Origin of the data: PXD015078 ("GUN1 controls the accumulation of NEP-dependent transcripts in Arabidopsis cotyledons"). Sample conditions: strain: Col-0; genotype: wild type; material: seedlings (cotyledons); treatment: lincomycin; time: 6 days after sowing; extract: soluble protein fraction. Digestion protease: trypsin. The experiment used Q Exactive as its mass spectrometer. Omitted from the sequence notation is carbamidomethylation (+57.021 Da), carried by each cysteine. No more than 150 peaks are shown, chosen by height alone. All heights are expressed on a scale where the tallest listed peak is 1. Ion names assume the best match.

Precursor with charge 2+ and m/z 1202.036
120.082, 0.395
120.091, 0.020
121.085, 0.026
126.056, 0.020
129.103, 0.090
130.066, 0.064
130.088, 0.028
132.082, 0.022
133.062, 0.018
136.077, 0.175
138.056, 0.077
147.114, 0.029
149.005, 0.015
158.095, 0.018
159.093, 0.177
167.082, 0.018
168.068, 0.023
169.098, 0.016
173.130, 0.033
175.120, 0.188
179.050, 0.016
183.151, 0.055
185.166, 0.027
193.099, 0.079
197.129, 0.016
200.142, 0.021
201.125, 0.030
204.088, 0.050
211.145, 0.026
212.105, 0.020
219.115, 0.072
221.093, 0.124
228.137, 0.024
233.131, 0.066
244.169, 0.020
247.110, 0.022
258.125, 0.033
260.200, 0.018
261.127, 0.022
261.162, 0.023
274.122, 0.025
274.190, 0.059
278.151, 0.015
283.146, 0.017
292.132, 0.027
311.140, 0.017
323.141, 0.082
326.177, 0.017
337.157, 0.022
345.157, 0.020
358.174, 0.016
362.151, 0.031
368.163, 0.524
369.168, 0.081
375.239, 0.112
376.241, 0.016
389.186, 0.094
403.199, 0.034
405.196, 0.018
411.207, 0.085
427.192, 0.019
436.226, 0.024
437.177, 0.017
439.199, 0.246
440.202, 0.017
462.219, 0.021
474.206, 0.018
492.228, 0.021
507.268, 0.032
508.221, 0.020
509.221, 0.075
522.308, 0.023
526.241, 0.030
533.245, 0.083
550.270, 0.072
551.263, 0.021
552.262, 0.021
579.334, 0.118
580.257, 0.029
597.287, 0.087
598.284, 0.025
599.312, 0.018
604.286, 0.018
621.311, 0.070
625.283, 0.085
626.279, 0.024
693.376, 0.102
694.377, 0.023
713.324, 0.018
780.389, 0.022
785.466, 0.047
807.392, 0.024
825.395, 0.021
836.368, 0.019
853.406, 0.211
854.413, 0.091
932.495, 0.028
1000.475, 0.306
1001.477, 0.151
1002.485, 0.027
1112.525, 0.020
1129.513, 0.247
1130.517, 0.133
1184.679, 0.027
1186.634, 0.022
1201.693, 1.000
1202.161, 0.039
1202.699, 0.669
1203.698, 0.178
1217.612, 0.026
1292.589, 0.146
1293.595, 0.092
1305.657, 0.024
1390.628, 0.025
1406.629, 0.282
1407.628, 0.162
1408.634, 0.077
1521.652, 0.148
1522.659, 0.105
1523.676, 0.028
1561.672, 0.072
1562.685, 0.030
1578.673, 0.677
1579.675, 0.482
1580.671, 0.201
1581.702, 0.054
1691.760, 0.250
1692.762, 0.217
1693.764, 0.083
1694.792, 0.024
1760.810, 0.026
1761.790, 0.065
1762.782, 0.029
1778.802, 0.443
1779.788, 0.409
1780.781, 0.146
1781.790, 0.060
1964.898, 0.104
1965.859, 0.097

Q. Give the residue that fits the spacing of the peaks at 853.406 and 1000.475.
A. A difference of 147.069 is observed; it matches phenylalanine (F), residue mass 147.068.

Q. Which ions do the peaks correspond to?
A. 175.120 y(1), 274.190 y(2), 375.239 y(3), 522.308 y(4), 579.334 y(5), 693.376 y(6), 853.406 y(7), 1000.475 y(8), 1129.513 y(9), 1292.589 y(10), 1406.629 y(11), 1521.652 y(12), 1578.673 y(13), 1691.760 y(14), 1778.802 y(15), 1964.898 y(16), 221.093 b(2), 368.163 b(3), 439.199 b(4), 625.283 b(5), 825.395 b(7), 158.095 y(1)-17, 836.368 y(7)-17, 1561.672 y(13)-17, 1760.810 y(15)-18, 1761.790 y(15)-17, 807.392 b(7)-18, 193.099 a(2), 411.207 a(4), 597.287 a(5), 173.130 SL-28 internal, 201.125 SL internal, 219.115 FA internal, 258.125 AW internal, 274.122 WS internal, 283.146 YF-28 internal, 311.140 YF internal, 345.157 AWS internal, 405.196 FAW internal, 492.228 FAWS internal, 120.082 immonium F, 136.077 immonium Y, 159.093 immonium W, 121.085 immonium F+i, 369.168 b(3)+i, 376.241 y(3)+i, 440.202 b(4)+i, 694.377 y(6)+i, 854.413 y(7)+i, 1001.477 y(8)+i, 1002.485 y(8)+2i, 1130.517 y(9)+i, 1293.595 y(10)+i, 1407.628 y(11)+i, 1408.634 y(11)+2i, 1522.659 y(12)+i, 1562.685 y(13)-17+i, 1579.675 y(13)+i, 1580.671 y(13)+2i, 1692.762 y(14)+i, 1693.764 y(14)+2i, 1762.782 y(15)-17+i

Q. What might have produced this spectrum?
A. GYFAWSLGDNYEFCNGFTVR
Est. probability: 99%

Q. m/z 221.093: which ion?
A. Identity of m/z 221.093: b(2) - the first 2 residues (GY), charge 1+.